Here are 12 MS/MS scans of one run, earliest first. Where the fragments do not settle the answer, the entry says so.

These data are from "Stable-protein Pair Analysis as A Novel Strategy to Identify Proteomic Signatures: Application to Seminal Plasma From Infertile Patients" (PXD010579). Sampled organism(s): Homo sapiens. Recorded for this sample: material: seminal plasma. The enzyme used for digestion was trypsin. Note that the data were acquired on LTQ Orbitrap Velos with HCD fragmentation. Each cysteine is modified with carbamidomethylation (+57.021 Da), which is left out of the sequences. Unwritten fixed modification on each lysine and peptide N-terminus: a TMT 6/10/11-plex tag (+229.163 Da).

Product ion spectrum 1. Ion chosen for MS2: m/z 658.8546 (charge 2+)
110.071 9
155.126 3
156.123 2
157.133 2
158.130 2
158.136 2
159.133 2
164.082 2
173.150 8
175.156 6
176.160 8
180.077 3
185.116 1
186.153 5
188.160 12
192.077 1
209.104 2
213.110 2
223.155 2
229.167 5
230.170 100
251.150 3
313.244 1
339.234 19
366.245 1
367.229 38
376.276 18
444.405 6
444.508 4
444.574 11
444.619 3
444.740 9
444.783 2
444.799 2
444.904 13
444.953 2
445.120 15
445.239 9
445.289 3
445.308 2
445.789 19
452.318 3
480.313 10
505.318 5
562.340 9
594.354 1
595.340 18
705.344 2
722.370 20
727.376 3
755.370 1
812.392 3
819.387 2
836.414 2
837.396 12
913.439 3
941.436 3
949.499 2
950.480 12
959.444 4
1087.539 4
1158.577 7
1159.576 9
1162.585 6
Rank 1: HLDDACK
Match confidence: 0.80
Annotated peaks:
110.071 9 immonium H
155.126 3 unknown
156.123 2 unknown
157.133 2 unknown
158.130 2 unknown
158.136 2 unknown
159.133 2 unknown
164.082 2 unknown
173.150 8 unknown
175.156 6 unknown
176.160 8 unknown
180.077 3 unknown
185.116 1 unknown
186.153 5 unknown
188.160 12 unknown
192.077 1 unknown
209.104 2 unknown
213.110 2 unknown
223.155 2 unknown
229.167 5 unknown
230.170 100 cleaved tag
251.150 3 unknown
313.244 1 unknown
339.234 19 a1
366.245 1 unknown
367.229 38 b1
376.276 18 y1
444.405 6 unknown
444.508 4 unknown
444.574 11 unknown
444.619 3 unknown
444.740 9 unknown
444.783 2 unknown
444.799 2 unknown
444.904 13 unknown
444.953 2 unknown
445.120 15 unknown
445.239 9 unknown
445.289 3 unknown
445.308 2 unknown
445.789 19 unknown
452.318 3 a2
480.313 10 b2
505.318 5 unknown
562.340 9 unknown
594.354 1 unknown
595.340 18 b3
705.344 2 y4-NH3
722.370 20 y4
727.376 3 unknown
755.370 1 unknown
812.392 3 unknown
819.387 2 y5-H2O
836.414 2 unknown
837.396 12 y5
913.439 3 a6
941.436 3 b6
949.499 2 unknown
950.480 12 y6
959.444 4 unknown
1087.539 4 unknown
1158.577 7 unknown
1159.576 9 unknown
1162.585 6 unknown

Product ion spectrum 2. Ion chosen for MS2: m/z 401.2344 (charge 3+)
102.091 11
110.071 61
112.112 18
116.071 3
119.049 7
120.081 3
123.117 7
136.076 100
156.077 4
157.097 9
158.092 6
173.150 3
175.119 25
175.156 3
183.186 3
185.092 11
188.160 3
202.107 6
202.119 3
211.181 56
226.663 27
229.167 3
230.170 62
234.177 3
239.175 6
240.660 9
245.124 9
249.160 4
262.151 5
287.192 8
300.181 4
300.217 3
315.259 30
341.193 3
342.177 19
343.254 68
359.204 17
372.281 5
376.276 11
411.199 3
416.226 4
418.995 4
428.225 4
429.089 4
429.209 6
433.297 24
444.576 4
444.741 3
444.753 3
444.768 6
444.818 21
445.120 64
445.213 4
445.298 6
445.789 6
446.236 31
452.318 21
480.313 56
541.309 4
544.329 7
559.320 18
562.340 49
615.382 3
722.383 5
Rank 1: LHYLSPSR
Match confidence: 0.99
Matched intensity: 58% | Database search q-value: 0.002
Annotated peaks:
102.091 11 unknown
110.071 61 immonium H
112.112 18 unknown
116.071 3 unknown
119.049 7 unknown
120.081 3 unknown
123.117 7 unknown
136.076 100 immonium Y
156.077 4 unknown
157.097 9 int SP-CO
158.092 6 y1-NH3
173.150 3 unknown
175.119 25 y1
175.156 3 unknown
183.186 3 unknown
185.092 11 int SP
188.160 3 unknown
202.107 6 unknown
202.119 3 unknown
211.181 56 unknown
226.663 27 unknown
229.167 3 unknown
230.170 62 cleaved tag
234.177 3 unknown
239.175 6 unknown
240.660 9 b2^2
245.124 9 y2-NH3
249.160 4 unknown
262.151 5 y2
287.192 8 unknown
300.181 4 unknown
300.217 3 unknown
315.259 30 a1
341.193 3 y3-H2O
342.177 19 y3-NH3
343.254 68 b1
359.204 17 y3
372.281 5 unknown
376.276 11 unknown
411.199 3 unknown
416.226 4 unknown
418.995 4 unknown
428.225 4 y4-H2O
429.089 4 unknown
429.209 6 y4-NH3
433.297 24 unknown
444.576 4 unknown
444.741 3 unknown
444.753 3 unknown
444.768 6 unknown
444.818 21 unknown
445.120 64 unknown
445.213 4 unknown
445.298 6 unknown
445.789 6 unknown
446.236 31 y4
452.318 21 a2
480.313 56 b2
541.309 4 y5-H2O
544.329 7 unknown
559.320 18 y5
562.340 49 unknown
615.382 3 a3
722.383 5 y6

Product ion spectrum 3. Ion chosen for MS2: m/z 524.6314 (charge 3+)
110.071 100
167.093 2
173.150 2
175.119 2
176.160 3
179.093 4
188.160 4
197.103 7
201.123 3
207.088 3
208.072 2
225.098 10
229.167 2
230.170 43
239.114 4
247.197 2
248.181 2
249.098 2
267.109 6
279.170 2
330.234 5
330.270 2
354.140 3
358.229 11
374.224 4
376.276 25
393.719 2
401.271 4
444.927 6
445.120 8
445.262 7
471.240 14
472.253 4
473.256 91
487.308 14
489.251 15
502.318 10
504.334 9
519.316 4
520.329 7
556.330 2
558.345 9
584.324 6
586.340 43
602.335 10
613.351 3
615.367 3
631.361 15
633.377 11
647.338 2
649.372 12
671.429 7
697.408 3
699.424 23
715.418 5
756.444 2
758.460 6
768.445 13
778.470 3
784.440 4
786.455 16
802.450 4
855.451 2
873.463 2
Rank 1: no peptide assigned

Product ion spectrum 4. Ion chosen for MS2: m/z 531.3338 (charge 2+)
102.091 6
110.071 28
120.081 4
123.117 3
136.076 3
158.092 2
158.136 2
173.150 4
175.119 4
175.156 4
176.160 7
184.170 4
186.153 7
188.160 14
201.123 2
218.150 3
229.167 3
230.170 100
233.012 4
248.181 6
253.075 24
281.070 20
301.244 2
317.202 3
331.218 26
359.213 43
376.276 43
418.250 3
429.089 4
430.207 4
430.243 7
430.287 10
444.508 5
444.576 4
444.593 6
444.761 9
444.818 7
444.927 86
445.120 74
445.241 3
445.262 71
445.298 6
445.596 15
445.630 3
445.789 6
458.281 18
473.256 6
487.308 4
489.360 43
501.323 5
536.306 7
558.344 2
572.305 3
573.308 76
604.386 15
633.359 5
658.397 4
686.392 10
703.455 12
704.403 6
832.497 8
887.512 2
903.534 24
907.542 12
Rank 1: no reliable match

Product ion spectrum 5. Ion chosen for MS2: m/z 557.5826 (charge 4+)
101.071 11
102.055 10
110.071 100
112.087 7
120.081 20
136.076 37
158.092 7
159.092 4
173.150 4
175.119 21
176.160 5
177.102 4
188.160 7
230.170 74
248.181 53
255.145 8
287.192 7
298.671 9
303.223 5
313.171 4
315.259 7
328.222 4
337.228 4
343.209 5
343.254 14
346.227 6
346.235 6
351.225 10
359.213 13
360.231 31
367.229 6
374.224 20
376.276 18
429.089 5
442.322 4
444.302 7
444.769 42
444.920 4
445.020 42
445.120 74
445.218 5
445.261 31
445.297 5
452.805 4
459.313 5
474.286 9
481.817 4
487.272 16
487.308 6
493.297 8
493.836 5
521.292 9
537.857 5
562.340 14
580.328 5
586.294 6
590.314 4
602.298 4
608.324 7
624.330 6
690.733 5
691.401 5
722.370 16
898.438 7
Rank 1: IGFKLGVRPSQGGEAPR
Match confidence: 0.90
Matched intensity: 23% | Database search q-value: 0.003
Annotated peaks:
101.071 11 immonium Q
102.055 10 immonium E
110.071 100 unknown
112.087 7 immonium R-NH3
120.081 20 immonium F
136.076 37 unknown
158.092 7 y1-NH3
159.092 4 unknown
173.150 4 unknown
175.119 21 y1
176.160 5 unknown
177.102 4 unknown
188.160 7 unknown
230.170 74 cleaved tag
248.181 53 unknown
255.145 8 y2-NH3
287.192 7 unknown
298.671 9 unknown
303.223 5 unknown
313.171 4 unknown
315.259 7 a1
328.222 4 unknown
337.228 4 unknown
343.209 5 y3
343.254 14 b1
346.227 6 unknown
346.235 6 unknown
351.225 10 unknown
359.213 13 unknown
360.231 31 unknown
367.229 6 unknown
374.224 20 unknown
376.276 18 unknown
429.089 5 unknown
442.322 4 unknown
444.302 7 unknown
444.769 42 unknown
444.920 4 unknown
445.020 42 unknown
445.120 74 unknown
445.218 5 unknown
445.261 31 unknown
445.297 5 unknown
452.805 4 b4^2
459.313 5 unknown
474.286 9 unknown
481.817 4 unknown
487.272 16 unknown
487.308 6 unknown
493.297 8 unknown
493.836 5 unknown
521.292 9 unknown
537.857 5 b6^2
562.340 14 unknown
580.328 5 unknown
586.294 6 y6
590.314 4 unknown
602.298 4 unknown
608.324 7 unknown
624.330 6 unknown
690.733 5 unknown
691.401 5 unknown
722.370 16 unknown
898.438 7 y9

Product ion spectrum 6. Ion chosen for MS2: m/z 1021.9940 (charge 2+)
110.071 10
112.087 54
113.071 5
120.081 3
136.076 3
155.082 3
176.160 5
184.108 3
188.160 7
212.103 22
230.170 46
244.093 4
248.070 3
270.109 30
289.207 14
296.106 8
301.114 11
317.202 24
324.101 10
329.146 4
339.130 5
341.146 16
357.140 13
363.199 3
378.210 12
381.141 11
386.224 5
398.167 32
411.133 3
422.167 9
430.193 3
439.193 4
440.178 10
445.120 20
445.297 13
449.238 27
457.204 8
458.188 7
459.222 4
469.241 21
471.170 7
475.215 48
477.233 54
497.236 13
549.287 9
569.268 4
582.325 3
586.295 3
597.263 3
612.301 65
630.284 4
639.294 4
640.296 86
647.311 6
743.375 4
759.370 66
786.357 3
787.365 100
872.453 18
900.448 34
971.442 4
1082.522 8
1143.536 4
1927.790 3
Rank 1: unknown

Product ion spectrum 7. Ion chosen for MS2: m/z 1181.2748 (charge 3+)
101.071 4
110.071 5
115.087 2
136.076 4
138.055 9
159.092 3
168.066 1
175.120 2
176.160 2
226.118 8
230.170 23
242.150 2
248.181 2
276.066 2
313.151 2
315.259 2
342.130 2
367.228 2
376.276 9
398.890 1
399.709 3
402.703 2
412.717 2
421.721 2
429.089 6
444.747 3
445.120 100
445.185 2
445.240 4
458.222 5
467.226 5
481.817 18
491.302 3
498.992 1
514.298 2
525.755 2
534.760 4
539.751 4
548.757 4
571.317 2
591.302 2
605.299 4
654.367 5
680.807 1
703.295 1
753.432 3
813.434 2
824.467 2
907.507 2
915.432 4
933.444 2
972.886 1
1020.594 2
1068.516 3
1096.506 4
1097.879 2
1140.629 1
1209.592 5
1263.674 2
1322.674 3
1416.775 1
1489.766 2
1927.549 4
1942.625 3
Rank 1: FHGTCTYILLQSPQLPEDGALM[+15.9949]AVYDK
Match confidence: 0.90
Matched intensity: 36% | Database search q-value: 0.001
Annotated peaks:
101.071 4 immonium Q
110.071 5 immonium H
115.087 2 unknown
136.076 4 immonium Y
138.055 9 unknown
159.092 3 unknown
168.066 1 unknown
175.120 2 unknown
176.160 2 unknown
226.118 8 unknown
230.170 23 cleaved tag
242.150 2 int GAL
248.181 2 unknown
276.066 2 unknown
313.151 2 int QSP
315.259 2 unknown
342.130 2 int PED
367.228 2 unknown
376.276 9 y1
398.890 1 unknown
399.709 3 unknown
402.703 2 unknown
412.717 2 unknown
421.721 2 unknown
429.089 6 unknown
444.747 3 unknown
445.120 100 unknown
445.185 2 unknown
445.240 4 unknown
458.222 5 b6-H2O^2
467.226 5 b6^2
481.817 18 unknown
491.302 3 y2
498.992 1 unknown
514.298 2 b2
525.755 2 unknown
534.760 4 unknown
539.751 4 b7-H2O^2
548.757 4 b7^2
571.317 2 b3
591.302 2 unknown
605.299 4 b8^2
654.367 5 y3
680.807 1 unknown
703.295 1 unknown
753.432 3 y4
813.434 2 unknown
824.467 2 y5
907.507 2 y6-CH4SO
915.432 4 b6-H2O
933.444 2 b6
972.886 1 unknown
1020.594 2 y7-CH4SO
1068.516 3 a7
1096.506 4 b7
1097.879 2 unknown
1140.629 1 unknown
1209.592 5 b8
1263.674 2 y10-CH4SO
1322.674 3 b9
1416.775 1 unknown
1489.766 2 y12-CH4SO
1927.549 4 unknown
1942.625 3 unknown

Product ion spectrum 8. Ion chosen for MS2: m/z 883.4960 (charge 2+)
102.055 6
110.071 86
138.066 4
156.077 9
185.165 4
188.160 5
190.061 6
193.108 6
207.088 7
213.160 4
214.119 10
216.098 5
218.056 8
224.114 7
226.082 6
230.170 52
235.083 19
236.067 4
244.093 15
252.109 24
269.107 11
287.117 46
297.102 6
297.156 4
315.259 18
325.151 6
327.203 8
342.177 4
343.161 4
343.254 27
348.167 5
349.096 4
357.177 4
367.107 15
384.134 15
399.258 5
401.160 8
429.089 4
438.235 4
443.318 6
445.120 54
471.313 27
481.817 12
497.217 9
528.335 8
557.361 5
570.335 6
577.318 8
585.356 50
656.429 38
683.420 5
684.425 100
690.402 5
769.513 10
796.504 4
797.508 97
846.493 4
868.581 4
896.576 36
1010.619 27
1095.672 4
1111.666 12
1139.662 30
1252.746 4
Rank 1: unknown

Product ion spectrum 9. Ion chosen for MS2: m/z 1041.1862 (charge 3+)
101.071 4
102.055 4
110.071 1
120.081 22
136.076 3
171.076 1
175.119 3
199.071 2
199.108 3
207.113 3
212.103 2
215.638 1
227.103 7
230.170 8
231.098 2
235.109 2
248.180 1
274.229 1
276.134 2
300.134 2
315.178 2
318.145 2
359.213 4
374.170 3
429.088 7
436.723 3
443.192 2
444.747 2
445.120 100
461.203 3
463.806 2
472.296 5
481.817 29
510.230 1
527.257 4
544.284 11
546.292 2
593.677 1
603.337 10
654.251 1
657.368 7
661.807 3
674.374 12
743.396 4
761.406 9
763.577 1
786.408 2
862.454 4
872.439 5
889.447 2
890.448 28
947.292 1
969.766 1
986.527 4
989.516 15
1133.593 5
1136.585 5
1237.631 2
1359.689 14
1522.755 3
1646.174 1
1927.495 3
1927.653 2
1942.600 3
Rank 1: EIMASEVFTSFQYPEFSIELPNTGR
Match confidence: 0.99
Matched intensity: 54% | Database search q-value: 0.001
Annotated peaks:
101.071 4 immonium Q
102.055 4 immonium E
110.071 1 unknown
120.081 22 immonium F
136.076 3 immonium Y
171.076 1 unknown
175.119 3 y1
199.071 2 unknown
199.108 3 int PE-CO
207.113 3 int SF-CO
212.103 2 int PN
215.638 1 unknown
227.103 7 int PE
230.170 8 cleaved tag
231.098 2 unknown
235.109 2 int SF
248.180 1 unknown
274.229 1 unknown
276.134 2 int FQ
300.134 2 unknown
315.178 2 y3-H2O
318.145 2 unknown
359.213 4 b1
374.170 3 int PEF
429.088 7 unknown
436.723 3 unknown
443.192 2 unknown
444.747 2 unknown
445.120 100 unknown
461.203 3 int PEFS
463.806 2 unknown
472.296 5 b2
481.817 29 unknown
510.230 1 unknown
527.257 4 y5-NH3
544.284 11 y5
546.292 2 unknown
593.677 1 unknown
603.337 10 b3
654.251 1 unknown
657.368 7 y6
661.807 3 unknown
674.374 12 b4
743.396 4 b5-H2O
761.406 9 b5
763.577 1 unknown
786.408 2 y7
862.454 4 a6
872.439 5 b6-H2O
889.447 2 unknown
890.448 28 b6
947.292 1 unknown
969.766 1 unknown
986.527 4 y9
989.516 15 b7
1133.593 5 y10
1136.585 5 b8
1237.631 2 b9
1359.689 14 y12
1522.755 3 y13
1646.174 1 unknown
1927.495 3 unknown
1927.653 2 unknown
1942.600 3 unknown

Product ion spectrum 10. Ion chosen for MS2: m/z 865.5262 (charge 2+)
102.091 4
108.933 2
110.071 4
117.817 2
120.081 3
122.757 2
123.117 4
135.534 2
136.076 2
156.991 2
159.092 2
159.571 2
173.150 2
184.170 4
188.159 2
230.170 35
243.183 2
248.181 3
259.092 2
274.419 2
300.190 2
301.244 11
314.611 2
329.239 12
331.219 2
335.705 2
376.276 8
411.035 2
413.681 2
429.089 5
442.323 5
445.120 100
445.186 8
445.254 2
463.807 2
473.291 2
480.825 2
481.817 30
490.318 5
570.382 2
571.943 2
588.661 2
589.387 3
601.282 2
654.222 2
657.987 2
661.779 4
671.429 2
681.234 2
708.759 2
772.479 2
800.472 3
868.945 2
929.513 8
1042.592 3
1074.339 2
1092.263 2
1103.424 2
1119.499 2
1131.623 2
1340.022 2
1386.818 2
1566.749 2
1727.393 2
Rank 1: no confident match

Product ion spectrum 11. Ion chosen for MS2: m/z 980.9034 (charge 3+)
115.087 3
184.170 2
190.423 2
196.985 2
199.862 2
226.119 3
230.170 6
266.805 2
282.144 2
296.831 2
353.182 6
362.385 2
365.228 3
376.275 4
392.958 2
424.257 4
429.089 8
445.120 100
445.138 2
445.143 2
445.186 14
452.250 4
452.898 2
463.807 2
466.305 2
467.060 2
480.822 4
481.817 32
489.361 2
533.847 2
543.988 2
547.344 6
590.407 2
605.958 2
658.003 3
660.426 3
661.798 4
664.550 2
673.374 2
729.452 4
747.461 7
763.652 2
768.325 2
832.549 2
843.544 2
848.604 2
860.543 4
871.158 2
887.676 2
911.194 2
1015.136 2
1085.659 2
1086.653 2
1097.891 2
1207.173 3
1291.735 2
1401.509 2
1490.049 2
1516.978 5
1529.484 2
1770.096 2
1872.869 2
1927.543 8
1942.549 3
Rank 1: GLFISLPQLPPSAVPAEFAWTIK
Match confidence: 0.90
Matched intensity: 15% | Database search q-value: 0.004
Annotated peaks:
115.087 3 unknown
184.170 2 unknown
190.423 2 unknown
196.985 2 unknown
199.862 2 unknown
226.119 3 unknown
230.170 6 cleaved tag
266.805 2 unknown
282.144 2 unknown
296.831 2 unknown
353.182 6 unknown
362.385 2 unknown
365.228 3 unknown
376.275 4 y1
392.958 2 unknown
424.257 4 unknown
429.089 8 unknown
445.120 100 unknown
445.138 2 unknown
445.143 2 unknown
445.186 14 unknown
452.250 4 unknown
452.898 2 unknown
463.807 2 unknown
466.305 2 unknown
467.060 2 unknown
480.822 4 unknown
481.817 32 unknown
489.361 2 y2
533.847 2 unknown
543.988 2 unknown
547.344 6 b3
590.407 2 y3
605.958 2 unknown
658.003 3 unknown
660.426 3 b4
661.798 4 unknown
664.550 2 unknown
673.374 2 unknown
729.452 4 b5-H2O
747.461 7 b5
763.652 2 unknown
768.325 2 unknown
832.549 2 a6
843.544 2 unknown
848.604 2 unknown
860.543 4 b6
871.158 2 unknown
887.676 2 unknown
911.194 2 unknown
1015.136 2 unknown
1085.659 2 b8
1086.653 2 b8 isotope
1097.891 2 unknown
1207.173 3 unknown
1291.735 2 y9
1401.509 2 unknown
1490.049 2 unknown
1516.978 5 unknown
1529.484 2 unknown
1770.096 2 unknown
1872.869 2 unknown
1927.543 8 unknown
1942.549 3 unknown

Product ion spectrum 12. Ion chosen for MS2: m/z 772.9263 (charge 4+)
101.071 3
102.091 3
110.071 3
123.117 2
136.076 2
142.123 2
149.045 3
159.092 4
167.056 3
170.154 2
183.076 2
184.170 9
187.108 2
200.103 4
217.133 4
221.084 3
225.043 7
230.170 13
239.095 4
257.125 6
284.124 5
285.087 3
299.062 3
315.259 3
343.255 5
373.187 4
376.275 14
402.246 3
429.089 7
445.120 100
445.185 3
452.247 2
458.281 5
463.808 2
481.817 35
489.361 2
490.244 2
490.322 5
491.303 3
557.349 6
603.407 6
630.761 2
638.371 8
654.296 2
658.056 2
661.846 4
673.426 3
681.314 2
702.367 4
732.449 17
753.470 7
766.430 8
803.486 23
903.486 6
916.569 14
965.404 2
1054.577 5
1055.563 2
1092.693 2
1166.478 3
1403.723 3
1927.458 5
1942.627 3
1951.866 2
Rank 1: LFLEALVDSVAQGIPFQQHQFDK
Match confidence: 0.99
Matched intensity: 35% | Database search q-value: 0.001
Annotated peaks:
101.071 3 immonium Q
102.091 3 unknown
110.071 3 immonium H
123.117 2 unknown
136.076 2 unknown
142.123 2 unknown
149.045 3 unknown
159.092 4 unknown
167.056 3 unknown
170.154 2 unknown
183.076 2 unknown
184.170 9 unknown
187.108 2 unknown
200.103 4 unknown
217.133 4 unknown
221.084 3 unknown
225.043 7 unknown
230.170 13 cleaved tag
239.095 4 unknown
257.125 6 int AQG
284.124 5 unknown
285.087 3 unknown
299.062 3 unknown
315.259 3 a1
343.255 5 b1
373.187 4 int PFQ
376.275 14 y1
402.246 3 unknown
429.089 7 unknown
445.120 100 unknown
445.185 3 unknown
452.247 2 y5^2
458.281 5 unknown
463.808 2 unknown
481.817 35 unknown
489.361 2 unknown
490.244 2 unknown
490.322 5 b2
491.303 3 y2
557.349 6 unknown
603.407 6 b3
630.761 2 unknown
638.371 8 y3
654.296 2 unknown
658.056 2 unknown
661.846 4 unknown
673.426 3 unknown
681.314 2 unknown
702.367 4 y9^2
732.449 17 b4
753.470 7 unknown
766.430 8 y4
803.486 23 b5
903.486 6 y5
916.569 14 b6
965.404 2 unknown
1054.577 5 unknown
1055.563 2 unknown
1092.693 2 unknown
1166.478 3 unknown
1403.723 3 y9
1927.458 5 unknown
1942.627 3 unknown
1951.866 2 unknown